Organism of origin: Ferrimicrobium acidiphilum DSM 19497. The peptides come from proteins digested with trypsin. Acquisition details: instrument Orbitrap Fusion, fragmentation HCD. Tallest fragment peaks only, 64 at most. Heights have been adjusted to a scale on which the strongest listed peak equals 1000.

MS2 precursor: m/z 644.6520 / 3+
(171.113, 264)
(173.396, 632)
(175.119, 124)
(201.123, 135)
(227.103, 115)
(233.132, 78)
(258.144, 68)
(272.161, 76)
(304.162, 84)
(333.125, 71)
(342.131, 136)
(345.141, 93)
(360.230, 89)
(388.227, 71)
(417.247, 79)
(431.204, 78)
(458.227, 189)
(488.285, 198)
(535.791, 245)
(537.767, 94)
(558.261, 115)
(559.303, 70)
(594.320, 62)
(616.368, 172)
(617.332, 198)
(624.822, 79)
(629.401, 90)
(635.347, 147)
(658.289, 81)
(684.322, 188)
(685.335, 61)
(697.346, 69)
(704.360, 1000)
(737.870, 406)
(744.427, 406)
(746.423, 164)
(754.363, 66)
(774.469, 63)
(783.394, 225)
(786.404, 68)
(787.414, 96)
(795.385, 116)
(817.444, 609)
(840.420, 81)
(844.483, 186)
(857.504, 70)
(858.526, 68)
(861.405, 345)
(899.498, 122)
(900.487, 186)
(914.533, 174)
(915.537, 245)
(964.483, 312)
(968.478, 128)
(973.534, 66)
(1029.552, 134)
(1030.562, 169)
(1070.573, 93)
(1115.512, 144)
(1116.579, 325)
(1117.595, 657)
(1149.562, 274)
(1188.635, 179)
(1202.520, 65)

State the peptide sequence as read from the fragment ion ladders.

From precursor m/z 644.6520 and charge 3+, the neutral mass comes to 1930.934 Da.

Reading the y ions from the C-terminus, with water plus a proton (19.018) as the start:
y1 175.119: +156.101 = R
y2 304.162: +129.043 = E
y3 417.247: +113.085 = L/I
y4 488.285: +71.038 = A
y5 617.332: +129.047 = E
y6 704.360: +87.028 = S
y7 817.444: +113.084 = L/I
y8 964.483: +147.039 = M(+15.99)
y10 1149.562: +185.079 = a gap that may be A + N, or G + Q (this step gives no order)
What is left from the last y ion to MH+: 782.38 = residues not identified by this step

b ions, from the N-terminus, starting at a proton (1.007):
b2 201.123: +200.116 = a gap that may be L/I + S, or T + V (this step gives no order)
b3 272.161: +71.038 = A
b 458.227: +186.066 = a gap that may be W, or A + D, or E + G (this step gives no order)
b 684.322: +226.095 = a gap that may be E + P (this step gives no order)
b 783.394: +99.072 = V
b 840.420: +57.026 = G
b 968.478: +128.058 = Q
b 1115.512: +147.034 = M(+15.99)

The steps fix (200.116 Da)A(186.066 Da)(226.095 Da)VGQM(ox)LSEALER, where a mass stands for residues that they leave open. Mass does not tell L from I, so L stands for either.

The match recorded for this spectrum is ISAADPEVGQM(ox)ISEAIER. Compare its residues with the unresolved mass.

Gap 200.116 -> IS (200.116)
Gap 186.066 -> AD (186.064)
Gap 226.095 -> PE (226.095)
The whole peptide comes to 1930.931 Da, against 1930.934 measured.

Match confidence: 0.99
Fragment matches:
y1: 175.12
b2: 201.12
internal PE: 227.10
b3: 272.16
y2: 304.16
internal GQM(ox): 333.13
internal DPE: 342.13
internal SAAD: 345.14
y3: 417.25
b5: 458.23
y4: 488.29
y9-H2O^2: 537.77
y5: 617.33
y11^2: 624.82
internal PEVGQM(ox): 658.29
b7: 684.32
y6: 704.36
y13^2: 737.87
b8: 783.39
y14^2: 795.39
y7: 817.44
b9: 840.42
y8-CH4SO: 900.49
y8: 964.48
b10: 968.48
b11: 1115.51
y10: 1149.56